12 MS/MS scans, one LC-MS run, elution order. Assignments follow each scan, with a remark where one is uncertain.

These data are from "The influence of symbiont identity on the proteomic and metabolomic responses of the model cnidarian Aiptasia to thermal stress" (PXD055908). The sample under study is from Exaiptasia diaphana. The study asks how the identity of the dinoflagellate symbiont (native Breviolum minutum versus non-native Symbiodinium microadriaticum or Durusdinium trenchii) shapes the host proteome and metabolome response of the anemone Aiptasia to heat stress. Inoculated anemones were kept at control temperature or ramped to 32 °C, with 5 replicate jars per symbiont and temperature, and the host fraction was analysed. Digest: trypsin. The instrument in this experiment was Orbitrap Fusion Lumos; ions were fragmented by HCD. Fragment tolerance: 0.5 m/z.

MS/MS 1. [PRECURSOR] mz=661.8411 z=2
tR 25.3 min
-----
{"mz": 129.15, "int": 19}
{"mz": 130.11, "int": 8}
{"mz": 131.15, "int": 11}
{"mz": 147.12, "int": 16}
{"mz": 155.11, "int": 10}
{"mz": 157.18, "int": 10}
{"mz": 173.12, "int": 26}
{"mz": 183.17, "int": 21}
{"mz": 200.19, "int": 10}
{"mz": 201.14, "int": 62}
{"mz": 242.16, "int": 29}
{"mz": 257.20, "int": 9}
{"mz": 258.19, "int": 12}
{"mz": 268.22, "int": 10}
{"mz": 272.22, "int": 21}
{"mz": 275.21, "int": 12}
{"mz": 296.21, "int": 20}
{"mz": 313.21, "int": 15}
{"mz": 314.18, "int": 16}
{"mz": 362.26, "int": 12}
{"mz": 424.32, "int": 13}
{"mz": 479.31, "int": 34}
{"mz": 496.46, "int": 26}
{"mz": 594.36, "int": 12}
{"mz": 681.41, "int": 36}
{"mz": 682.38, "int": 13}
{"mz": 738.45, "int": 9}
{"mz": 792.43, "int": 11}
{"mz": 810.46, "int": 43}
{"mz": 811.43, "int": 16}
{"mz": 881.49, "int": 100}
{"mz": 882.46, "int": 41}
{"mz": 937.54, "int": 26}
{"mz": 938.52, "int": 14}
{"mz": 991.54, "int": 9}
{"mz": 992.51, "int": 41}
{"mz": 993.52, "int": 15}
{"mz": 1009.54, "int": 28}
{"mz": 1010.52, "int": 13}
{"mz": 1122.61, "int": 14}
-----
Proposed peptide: EAAIAQNYVTNK at M+1
Confidence: 0.90
Fragment annotation:
- y1, 147.12
- y3, 362.26
- y6, 738.45
- y8, 937.54
- b2, 201.14
- b3, 272.22
- y1-H2O, 129.15
- b2-H2O, 183.17
- b7-NH3, 681.41
- a2, 173.12
- b7-NH3 iso1, 682.38
- y8 iso1, 938.52

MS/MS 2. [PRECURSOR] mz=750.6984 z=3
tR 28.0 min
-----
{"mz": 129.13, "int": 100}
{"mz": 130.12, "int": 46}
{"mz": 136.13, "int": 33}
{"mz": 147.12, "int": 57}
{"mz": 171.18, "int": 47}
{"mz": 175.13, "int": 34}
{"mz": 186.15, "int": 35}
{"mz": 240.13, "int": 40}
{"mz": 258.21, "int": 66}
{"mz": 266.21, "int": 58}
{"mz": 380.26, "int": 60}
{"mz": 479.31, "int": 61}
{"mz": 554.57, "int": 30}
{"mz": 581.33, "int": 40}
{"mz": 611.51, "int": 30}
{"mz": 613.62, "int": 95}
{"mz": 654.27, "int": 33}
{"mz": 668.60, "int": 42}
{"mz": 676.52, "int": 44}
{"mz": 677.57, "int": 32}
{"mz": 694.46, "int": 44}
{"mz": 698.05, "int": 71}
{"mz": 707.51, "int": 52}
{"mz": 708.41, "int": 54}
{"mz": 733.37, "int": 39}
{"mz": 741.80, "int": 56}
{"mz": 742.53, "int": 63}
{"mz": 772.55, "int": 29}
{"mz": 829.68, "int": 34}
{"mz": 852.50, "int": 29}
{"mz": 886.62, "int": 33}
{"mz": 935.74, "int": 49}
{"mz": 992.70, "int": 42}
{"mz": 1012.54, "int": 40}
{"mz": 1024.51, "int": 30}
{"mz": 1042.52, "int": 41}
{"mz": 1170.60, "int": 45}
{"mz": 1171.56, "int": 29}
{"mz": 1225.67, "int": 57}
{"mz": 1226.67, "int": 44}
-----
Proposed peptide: AGHNVLDTSEPGPDRDALEQK at M+1
Confidence: 0.90
Fragment annotation:
- y1, 147.12
- y11, 1225.67
- y11++, 613.62
- y15++, 829.68
- y17++, 935.74
- y18++, 992.70
- b2, 129.13
- b3, 266.21
- b4, 380.26
- b5, 479.31
- b5++, 240.13
- b7, 707.51
- b10, 1024.51
- b16+++, 554.57
- y11 iso1, 1226.67

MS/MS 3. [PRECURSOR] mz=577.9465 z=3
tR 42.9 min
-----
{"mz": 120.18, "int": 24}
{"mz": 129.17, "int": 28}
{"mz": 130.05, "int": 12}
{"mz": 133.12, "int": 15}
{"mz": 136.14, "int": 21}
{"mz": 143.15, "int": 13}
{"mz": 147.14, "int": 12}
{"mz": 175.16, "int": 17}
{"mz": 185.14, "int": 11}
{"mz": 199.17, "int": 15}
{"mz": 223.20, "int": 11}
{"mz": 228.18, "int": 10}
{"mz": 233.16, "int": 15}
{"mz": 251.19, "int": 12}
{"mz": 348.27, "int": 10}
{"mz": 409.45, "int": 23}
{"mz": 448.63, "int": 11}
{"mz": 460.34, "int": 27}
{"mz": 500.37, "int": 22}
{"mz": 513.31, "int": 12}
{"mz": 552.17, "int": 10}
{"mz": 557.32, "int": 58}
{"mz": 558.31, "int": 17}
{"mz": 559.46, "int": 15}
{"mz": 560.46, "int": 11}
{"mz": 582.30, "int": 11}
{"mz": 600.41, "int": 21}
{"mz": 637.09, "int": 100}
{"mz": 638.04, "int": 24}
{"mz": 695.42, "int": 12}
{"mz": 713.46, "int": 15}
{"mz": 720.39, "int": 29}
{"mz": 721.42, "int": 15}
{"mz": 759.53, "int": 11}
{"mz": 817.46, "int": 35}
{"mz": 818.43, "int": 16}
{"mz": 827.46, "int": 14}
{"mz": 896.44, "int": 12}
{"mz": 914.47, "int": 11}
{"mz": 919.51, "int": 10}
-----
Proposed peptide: HIDFSLNSPYGGGGPGR at M+1
Confidence: 0.99
Fragment annotation:
- y1, 175.16
- y6, 500.37
- y7, 557.32
- y8, 720.39
- y9, 817.46
- y9++, 409.45
- b2, 251.19
- b4, 513.31
- b5, 600.41
- b6, 713.46
- b7, 827.46
- b8, 914.47
- b2-H2O, 233.16
- b5-H2O, 582.30
- b6-H2O, 695.42
- b8-H2O, 896.44
- a2, 223.20
- b3-H2O or b6-H2O++, 348.27
- imm(F), 120.18
- imm(Y), 136.14
- y7 iso1, 558.31
- y8 iso1, 721.42
- y9 iso1, 818.43

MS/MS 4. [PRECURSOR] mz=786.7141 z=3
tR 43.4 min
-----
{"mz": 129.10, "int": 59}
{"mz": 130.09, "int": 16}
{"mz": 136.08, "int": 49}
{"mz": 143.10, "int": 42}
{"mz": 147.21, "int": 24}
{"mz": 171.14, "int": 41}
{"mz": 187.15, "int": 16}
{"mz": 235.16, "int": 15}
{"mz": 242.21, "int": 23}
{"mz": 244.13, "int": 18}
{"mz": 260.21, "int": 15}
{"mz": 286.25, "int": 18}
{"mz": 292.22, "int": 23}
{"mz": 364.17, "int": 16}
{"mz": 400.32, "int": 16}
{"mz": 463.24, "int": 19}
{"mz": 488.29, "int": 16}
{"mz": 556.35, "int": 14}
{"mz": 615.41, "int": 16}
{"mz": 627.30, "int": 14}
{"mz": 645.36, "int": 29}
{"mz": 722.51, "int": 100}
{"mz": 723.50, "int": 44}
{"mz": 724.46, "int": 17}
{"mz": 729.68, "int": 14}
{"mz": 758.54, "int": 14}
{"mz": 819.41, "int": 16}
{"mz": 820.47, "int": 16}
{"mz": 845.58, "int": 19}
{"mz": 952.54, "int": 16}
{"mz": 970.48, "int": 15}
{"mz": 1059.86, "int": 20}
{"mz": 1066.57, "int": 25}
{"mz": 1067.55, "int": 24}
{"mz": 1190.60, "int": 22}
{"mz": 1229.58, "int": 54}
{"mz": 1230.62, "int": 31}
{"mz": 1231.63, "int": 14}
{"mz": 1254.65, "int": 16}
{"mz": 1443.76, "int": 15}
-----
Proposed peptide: VADDGSQAAVTIYNDDPHEVIK at M+1
Confidence: 0.90
Fragment annotation:
- y1, 147.21
- y2, 260.21
- y4, 488.29
- y6, 722.51
- y8, 952.54
- y9, 1066.57
- y10, 1229.58
- y10++, 615.41
- y12, 1443.76
- b2, 171.14
- b3, 286.25
- y1-H2O, 129.10
- y2-H2O, 242.21
- y7-H2O, 819.41
- a2, 143.10
- a7, 645.36
- y18-NH3++ or y18-H2O++, 970.48
- imm(Y), 136.08
- y6 iso1, 723.50
- y10 iso1, 1230.62

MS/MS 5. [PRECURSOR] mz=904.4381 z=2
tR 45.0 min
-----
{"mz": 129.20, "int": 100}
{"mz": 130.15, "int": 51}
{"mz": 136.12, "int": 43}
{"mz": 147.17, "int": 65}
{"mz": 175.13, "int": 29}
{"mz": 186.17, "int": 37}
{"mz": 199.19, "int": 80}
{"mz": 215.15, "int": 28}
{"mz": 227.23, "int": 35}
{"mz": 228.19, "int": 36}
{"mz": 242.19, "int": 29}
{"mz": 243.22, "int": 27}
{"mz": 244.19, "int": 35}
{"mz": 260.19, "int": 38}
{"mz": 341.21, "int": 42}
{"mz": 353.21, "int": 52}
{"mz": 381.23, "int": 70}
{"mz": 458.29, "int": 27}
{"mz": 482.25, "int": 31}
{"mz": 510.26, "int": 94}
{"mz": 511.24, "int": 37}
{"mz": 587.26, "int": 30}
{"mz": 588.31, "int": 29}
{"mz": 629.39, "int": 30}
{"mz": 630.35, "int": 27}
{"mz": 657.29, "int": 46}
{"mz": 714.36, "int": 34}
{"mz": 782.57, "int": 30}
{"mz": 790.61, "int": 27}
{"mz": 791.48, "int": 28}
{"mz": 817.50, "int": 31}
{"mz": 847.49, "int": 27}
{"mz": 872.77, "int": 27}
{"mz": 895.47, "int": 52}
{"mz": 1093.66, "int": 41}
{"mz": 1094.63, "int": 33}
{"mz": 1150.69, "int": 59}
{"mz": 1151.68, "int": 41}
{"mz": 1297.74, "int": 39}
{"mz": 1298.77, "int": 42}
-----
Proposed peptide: DAGHEFGPGTSYGSALIK at M+1
Confidence: 0.90
Fragment annotation:
- y1, 147.17
- y2, 260.19
- y11, 1093.66
- y12, 1150.69
- y13, 1297.74
- y15++, 782.57
- b3, 244.19
- b4, 381.23
- b5, 510.26
- b6, 657.29
- b7, 714.36
- y1-H2O, 129.20
- y2-H2O, 242.19
- a4, 353.21
- a5, 482.25
- imm(Y), 136.12
- b5 iso1, 511.24
- y11 iso1, 1094.63
- y12 iso1, 1151.68

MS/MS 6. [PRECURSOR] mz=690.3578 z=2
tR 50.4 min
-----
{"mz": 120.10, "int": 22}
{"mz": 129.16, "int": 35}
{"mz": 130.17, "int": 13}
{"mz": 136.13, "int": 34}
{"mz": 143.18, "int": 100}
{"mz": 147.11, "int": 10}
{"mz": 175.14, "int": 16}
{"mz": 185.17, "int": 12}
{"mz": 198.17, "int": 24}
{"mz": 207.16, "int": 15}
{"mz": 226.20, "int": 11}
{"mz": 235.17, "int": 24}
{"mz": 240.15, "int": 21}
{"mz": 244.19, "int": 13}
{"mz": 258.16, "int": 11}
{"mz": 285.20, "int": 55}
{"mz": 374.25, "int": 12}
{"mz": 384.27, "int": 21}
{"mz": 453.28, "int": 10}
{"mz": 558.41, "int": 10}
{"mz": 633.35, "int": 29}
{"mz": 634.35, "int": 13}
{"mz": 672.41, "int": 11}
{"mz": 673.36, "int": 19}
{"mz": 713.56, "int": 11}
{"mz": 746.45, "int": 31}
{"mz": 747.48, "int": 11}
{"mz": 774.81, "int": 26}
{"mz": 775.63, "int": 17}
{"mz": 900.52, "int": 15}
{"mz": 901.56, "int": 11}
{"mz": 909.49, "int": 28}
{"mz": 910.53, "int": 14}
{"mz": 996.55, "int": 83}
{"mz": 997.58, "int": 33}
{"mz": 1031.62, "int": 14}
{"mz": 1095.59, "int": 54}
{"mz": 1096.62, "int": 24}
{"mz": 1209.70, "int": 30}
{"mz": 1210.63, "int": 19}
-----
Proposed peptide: (cam)-INVSYLGQC(cam)LR
Confidence: 0.85
Fragment annotation:
- y1, 175.14
- y5, 633.35
- y6, 746.45
- y7, 909.49
- y8, 996.55
- y9, 1095.59
- y10, 1209.70
- b2, 285.20
- b3, 384.27
- b6, 747.48
- y4-H2O, 558.41
- b4-H2O, 453.28
- a1, 143.18
- imm(Y), 136.13
- y7 iso1, 910.53
- y8 iso1, 997.58
- y9 iso1, 1096.62
- y10 iso1, 1210.63

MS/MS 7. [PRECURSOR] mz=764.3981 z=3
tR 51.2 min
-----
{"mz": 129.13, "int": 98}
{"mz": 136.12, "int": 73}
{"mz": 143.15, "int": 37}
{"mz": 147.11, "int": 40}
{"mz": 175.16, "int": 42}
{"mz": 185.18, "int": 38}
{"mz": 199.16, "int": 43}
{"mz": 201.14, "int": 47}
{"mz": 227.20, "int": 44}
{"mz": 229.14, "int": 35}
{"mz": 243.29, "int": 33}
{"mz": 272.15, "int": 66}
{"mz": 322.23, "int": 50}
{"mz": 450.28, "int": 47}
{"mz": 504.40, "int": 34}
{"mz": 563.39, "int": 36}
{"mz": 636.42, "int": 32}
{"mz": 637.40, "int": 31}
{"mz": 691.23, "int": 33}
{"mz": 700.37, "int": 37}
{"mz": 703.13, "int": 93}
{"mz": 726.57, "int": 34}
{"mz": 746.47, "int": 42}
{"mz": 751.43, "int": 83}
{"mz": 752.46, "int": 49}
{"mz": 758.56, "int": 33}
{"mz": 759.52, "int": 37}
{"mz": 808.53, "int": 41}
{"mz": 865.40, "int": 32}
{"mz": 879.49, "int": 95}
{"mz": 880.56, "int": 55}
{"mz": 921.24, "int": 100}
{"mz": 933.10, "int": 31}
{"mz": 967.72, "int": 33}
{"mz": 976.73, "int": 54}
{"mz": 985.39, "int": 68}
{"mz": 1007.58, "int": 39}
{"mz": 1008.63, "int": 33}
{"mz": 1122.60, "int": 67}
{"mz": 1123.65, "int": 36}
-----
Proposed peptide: LAHQILTDYLDKQNFEVSR at M+1
Confidence: 0.80
Also possible: LAHQILTDYLDKQN(deam)FEVSR, probability 0.10; LAHQILTDYLDKQ(deam)NFEVSR, probability 0.05
A deamidated peptide is hard to tell from a heavier isotope of the unmodified one.
Fragment annotation, taking the likeliest candidate:
- y1, 175.16
- y5, 637.40
- y6, 751.43
- y7, 879.49
- y8, 1007.58
- y9, 1122.60
- y15++, 921.24
- y16++, 985.39
- y18+++, 726.57
- b2, 185.18
- b3, 322.23
- b4, 450.28
- b5, 563.39
- b7-H2O, 759.52
- imm(Y), 136.12
- y6 iso1, 752.46
- y7 iso1, 880.56
- y9 iso1, 1123.65

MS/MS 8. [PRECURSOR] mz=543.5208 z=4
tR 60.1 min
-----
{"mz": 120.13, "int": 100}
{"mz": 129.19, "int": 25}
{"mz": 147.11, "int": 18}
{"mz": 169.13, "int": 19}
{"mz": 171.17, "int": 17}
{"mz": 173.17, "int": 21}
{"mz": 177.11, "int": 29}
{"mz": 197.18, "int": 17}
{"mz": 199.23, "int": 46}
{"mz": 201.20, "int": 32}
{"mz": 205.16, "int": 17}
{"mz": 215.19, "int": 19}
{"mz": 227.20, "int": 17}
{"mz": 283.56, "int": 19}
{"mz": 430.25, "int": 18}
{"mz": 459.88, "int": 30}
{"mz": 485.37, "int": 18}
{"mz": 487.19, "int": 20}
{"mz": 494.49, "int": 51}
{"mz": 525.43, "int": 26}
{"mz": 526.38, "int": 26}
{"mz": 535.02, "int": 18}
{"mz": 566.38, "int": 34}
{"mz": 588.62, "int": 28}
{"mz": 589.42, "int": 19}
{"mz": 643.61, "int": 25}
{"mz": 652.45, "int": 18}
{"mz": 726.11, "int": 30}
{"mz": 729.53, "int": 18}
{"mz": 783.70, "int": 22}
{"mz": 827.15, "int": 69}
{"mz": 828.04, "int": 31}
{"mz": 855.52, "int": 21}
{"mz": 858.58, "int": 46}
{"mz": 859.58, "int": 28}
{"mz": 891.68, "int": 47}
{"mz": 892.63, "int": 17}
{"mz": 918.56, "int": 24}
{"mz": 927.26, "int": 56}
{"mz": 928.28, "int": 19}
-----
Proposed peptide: LGFAESDFEEIKTHPFFR at M+1
Confidence: 0.90
Fragment annotation:
- y4, 566.38
- y10++, 652.45
- y11++, 726.11
- y12++, 783.70
- y13++, 827.15
- y14++, 891.68
- y15++, 927.26
- b2, 171.17
- imm(F), 120.13

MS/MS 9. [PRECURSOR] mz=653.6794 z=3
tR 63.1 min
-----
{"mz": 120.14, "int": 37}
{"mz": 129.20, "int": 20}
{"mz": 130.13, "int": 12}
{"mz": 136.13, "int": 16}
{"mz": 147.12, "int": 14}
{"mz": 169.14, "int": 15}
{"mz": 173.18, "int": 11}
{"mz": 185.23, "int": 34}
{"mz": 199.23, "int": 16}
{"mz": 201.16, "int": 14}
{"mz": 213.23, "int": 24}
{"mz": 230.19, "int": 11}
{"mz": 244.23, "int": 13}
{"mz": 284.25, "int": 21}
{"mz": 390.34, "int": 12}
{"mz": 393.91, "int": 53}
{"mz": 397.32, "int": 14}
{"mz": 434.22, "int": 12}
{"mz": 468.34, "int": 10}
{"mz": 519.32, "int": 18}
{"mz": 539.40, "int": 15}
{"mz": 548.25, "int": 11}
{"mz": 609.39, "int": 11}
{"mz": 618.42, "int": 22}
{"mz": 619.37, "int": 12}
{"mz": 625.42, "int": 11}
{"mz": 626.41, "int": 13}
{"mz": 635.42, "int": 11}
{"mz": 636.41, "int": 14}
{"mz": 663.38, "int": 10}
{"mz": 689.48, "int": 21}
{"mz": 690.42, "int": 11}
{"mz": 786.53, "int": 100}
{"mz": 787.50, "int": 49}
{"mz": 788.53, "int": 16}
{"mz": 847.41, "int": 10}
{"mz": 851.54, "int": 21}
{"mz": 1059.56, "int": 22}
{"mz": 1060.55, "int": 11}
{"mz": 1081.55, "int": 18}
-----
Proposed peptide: LVAIDNFGNDLPAVEAATK at M+1
Confidence: 0.99
Fragment annotation:
- y1, 147.12
- y4, 390.34
- y5, 519.32
- y6, 618.42
- y7, 689.48
- y8, 786.53
- y8++, 393.91
- b2, 213.23
- b3, 284.25
- b4, 397.32
- b4++, 199.23
- b6, 626.41
- b10, 1059.56
- b12++, 635.42
- y1-H2O, 129.20
- y2-H2O, 230.19
- b6-NH3, 609.39
- a2, 185.23
- imm(F), 120.14
- y7 iso1, 690.42
- y8 iso1, 787.50
- b10 iso1, 1060.55

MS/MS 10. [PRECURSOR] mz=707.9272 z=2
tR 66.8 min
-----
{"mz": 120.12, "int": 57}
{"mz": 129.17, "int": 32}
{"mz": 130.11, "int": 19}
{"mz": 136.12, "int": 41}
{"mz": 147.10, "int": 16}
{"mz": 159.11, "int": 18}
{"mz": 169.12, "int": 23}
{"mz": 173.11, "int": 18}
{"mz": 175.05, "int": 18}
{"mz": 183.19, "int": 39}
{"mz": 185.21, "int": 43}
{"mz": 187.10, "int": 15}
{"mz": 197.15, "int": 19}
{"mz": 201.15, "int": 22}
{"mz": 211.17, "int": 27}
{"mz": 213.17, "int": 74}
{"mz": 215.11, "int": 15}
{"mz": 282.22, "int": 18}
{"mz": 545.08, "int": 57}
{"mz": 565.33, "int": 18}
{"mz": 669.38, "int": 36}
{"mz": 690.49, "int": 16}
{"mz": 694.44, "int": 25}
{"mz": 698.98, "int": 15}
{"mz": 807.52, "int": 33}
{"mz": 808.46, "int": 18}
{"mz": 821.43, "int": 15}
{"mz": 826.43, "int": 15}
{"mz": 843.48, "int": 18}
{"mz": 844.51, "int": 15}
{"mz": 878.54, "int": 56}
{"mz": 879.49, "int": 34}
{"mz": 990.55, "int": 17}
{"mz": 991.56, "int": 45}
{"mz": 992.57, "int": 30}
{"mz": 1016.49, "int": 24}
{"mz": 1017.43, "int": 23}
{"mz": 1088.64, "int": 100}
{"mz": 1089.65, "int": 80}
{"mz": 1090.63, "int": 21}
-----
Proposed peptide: VLLPLALEYNLR at M+1
Confidence: 0.99
Fragment annotation:
- y1, 175.05
- y4, 565.33
- y5, 694.44
- y6, 807.52
- y7, 878.54
- y8, 991.56
- y9, 1088.64
- y9++, 545.08
- b2, 213.17
- a2, 185.21
- imm(Y), 136.12
- y6 iso1, 808.46
- y7 iso1, 879.49
- y8 iso1, 992.57
- y9 iso1, 1089.65

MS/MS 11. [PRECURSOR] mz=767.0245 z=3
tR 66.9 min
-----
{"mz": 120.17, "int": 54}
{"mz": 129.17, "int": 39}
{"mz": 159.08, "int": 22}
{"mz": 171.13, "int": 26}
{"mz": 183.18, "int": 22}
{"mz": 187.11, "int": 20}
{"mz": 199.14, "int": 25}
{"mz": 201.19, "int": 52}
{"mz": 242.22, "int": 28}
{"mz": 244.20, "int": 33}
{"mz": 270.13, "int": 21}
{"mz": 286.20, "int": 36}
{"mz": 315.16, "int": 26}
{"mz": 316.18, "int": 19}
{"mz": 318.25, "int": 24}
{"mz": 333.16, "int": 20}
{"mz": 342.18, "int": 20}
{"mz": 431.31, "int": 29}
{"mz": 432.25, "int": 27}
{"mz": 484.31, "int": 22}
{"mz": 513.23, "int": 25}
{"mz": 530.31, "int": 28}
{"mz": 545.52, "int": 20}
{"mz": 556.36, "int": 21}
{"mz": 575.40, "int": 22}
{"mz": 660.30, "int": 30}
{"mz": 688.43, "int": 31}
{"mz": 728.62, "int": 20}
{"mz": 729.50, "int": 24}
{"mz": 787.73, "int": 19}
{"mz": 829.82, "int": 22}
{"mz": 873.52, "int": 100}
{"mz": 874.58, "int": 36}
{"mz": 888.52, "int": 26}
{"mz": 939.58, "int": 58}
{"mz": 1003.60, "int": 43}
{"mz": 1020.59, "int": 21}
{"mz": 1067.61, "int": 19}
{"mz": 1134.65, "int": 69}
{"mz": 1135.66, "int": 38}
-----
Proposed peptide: VVAENAFGEDFC(cam)DAEVIVEGK at M+1
Confidence: 0.90
Fragment annotation:
- y3, 333.16
- y5, 545.52
- b2, 199.14
- b3, 270.13
- b5, 513.23
- y1-H2O, 129.17
- y2-NH3, 187.11
- y3-H2O, 315.16
- b20-H2O++, 1067.61
- a2, 171.13
- a3, 242.22
- a6, 556.36
- imm(F), 120.17

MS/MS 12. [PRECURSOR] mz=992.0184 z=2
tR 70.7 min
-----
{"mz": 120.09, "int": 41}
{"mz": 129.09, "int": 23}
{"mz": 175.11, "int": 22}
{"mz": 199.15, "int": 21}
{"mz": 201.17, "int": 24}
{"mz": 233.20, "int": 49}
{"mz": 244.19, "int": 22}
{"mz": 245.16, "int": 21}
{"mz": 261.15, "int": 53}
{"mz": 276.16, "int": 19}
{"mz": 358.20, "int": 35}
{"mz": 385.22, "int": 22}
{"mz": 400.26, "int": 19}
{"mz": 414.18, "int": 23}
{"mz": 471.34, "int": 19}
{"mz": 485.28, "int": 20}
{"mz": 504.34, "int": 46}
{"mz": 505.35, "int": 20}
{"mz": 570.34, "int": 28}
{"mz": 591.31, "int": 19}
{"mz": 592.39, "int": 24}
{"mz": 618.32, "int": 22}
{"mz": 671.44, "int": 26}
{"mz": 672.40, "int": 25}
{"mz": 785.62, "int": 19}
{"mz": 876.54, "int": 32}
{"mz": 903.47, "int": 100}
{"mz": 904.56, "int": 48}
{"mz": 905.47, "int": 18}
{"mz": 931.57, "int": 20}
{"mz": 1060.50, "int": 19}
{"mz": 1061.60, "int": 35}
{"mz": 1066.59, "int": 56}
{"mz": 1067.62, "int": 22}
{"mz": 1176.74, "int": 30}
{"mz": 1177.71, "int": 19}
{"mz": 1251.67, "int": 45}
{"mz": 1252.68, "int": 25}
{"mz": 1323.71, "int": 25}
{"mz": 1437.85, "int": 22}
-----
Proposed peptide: FLIEDLGQYPTNSPLFK at M+1
Confidence: 0.99
Fragment annotation:
- y4, 504.34
- y5, 591.31
- y8, 903.47
- y9, 1066.59
- y11, 1251.67
- b2, 261.15
- b5, 618.32
- b10, 1176.74
- y1-H2O, 129.09
- y2-H2O, 276.16
- b4-H2O, 485.28
- b9-H2O, 1061.60
- a2, 233.20
- y4 iso1, 505.35
- y8 iso1, 904.56
- y9 iso1, 1067.62
- b10 iso1, 1177.71
- y11 iso1, 1252.68